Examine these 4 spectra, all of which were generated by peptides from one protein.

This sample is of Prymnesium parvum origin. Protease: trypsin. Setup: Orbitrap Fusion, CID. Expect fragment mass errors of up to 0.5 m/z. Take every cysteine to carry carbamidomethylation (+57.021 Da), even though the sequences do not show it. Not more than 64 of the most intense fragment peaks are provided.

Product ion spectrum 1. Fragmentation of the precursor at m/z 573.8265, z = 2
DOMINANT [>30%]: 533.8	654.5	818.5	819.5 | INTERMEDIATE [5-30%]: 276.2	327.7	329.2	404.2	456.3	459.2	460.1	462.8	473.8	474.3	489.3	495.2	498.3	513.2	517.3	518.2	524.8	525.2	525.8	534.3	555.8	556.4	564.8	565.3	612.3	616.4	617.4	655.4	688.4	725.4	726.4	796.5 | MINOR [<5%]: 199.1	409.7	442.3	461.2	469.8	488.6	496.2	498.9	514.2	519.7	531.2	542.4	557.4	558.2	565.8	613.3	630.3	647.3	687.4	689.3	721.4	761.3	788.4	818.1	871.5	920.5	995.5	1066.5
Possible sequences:
#1 SLKPYVPNTK (prob. 98%)
Explained peaks: 329.2 = b3; 409.7 = y7²⁺; 442.3 = y4-NH3; 459.2 = y4; 460.1 = y4+i; 473.8 = y8²⁺; 564.8 = precursor-H2O²⁺; 688.4 = b6; 689.3 = b6+i; 721.4 = y6; 818.5 = y7; 819.5 = y7+i; 871.5 = a8

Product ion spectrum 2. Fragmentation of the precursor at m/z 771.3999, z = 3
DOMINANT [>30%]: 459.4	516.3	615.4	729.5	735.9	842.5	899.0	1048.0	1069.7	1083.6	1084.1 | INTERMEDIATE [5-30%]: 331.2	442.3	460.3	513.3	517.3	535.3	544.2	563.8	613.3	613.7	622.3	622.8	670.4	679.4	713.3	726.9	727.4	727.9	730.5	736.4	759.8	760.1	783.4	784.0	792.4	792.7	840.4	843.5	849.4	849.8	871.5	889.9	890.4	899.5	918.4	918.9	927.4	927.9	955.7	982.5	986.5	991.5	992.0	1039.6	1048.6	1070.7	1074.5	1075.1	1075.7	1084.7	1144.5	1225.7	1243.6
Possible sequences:
#1 HNNFSLGTDTGVNLLNVGQIAK (prob. 99%)
Explained peaks: 331.2 = y3; 442.3 = y4-NH3; 459.4 = y4; 460.3 = y4+i; 513.3 = b4; 516.3 = y5; 517.3 = y5+i; 544.2 = b10²⁺; 563.8 = b11-H2O²⁺; 613.3 = y12²⁺ or b12-H2O²⁺; 615.4 = y6; 622.3 = b12²⁺; 670.4 = b13-H2O²⁺; 679.4 = b13²⁺; 713.3 = b6; 726.9 = b14-H2O²⁺; 729.5 = y7; 730.5 = y7+i; 735.9 = b14²⁺; 783.4 = b15-H2O²⁺; 792.4 = b15²⁺; 840.4 = b16-H2O²⁺; 842.5 = y8; 843.5 = y8+i; 849.4 = b16²⁺; 871.5 = b8; 890.4 = b17-NH3²⁺ or b17-H2O²⁺; 899.0 = b17²⁺; 918.4 = b18-H2O²⁺; 927.4 = b18²⁺; 955.7 = y9; 982.5 = b19-H2O²⁺; 986.5 = b9; 991.5 = b19²⁺; 1048.0 = b20²⁺; 1069.7 = y10; 1070.7 = y10+i; 1074.5 = b21-H2O²⁺; 1083.6 = b21²⁺; 1144.5 = b11; 1225.7 = y12; 1243.6 = b12

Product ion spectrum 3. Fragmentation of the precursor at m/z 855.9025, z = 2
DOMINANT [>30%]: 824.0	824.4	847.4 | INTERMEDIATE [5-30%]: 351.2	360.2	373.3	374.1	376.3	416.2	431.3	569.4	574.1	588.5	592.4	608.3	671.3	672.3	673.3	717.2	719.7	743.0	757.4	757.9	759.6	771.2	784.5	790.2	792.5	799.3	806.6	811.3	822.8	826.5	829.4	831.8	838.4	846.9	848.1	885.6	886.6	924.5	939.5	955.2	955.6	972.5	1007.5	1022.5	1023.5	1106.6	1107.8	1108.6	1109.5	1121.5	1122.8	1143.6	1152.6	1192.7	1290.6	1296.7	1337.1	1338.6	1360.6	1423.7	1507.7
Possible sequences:
#1 LGM(ox)SGQVHNAMFAFGK (prob. 99%)
Explained peaks: 351.2 = y3; 569.4 = y5; 671.3 = b7-H2O; 771.2 = y7 or y14²⁺; 799.3 = y15²⁺; 826.5 = b8; 846.9 = precursor-H2O²⁺; 885.6 = y8; 886.6 = y8+i; 1022.5 = y9; 1023.5 = y9+i; 1121.5 = y10; 1360.6 = b13; 1507.7 = b14

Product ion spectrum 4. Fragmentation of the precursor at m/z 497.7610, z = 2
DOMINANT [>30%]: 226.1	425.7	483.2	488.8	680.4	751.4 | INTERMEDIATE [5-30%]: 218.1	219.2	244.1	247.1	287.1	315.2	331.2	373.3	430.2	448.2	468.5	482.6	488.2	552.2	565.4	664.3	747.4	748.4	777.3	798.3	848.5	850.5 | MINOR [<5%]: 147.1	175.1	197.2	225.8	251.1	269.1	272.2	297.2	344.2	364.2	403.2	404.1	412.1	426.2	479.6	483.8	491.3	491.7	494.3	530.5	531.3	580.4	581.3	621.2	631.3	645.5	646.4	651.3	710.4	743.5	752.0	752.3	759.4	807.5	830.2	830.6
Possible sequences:
#1 GSVADAYLAK (prob. 99%)
Explained peaks: 147.1 = y1; 218.1 = y2; 226.1 = b3-H2O; 244.1 = b3; 287.1 = a4; 297.2 = b4-H2O; 315.2 = b4; 331.2 = y3; 425.7 = y8²⁺; 430.2 = b5; 483.2 = b6-H2O; 488.8 = precursor-H2O²⁺; 494.3 = y4; 565.4 = y5; 646.4 = b7-H2O; 664.3 = b7; 680.4 = y6; 751.4 = y7; 759.4 = b8-H2O; 777.3 = b8; 848.5 = b9; 850.5 = y8

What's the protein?
GS catalytic domain-containing protein (AB1Y20_014018, A0AB34II45).

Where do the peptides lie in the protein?
GSVADAYLAK (42-51), LGMSGQVHNAMFAFGK (102-117), HNNFSLGTDTGVNLLNVGQIAK (350-371), SLKPYVPNTK (440-449).

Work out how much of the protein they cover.
58 out of 707 residues (8%).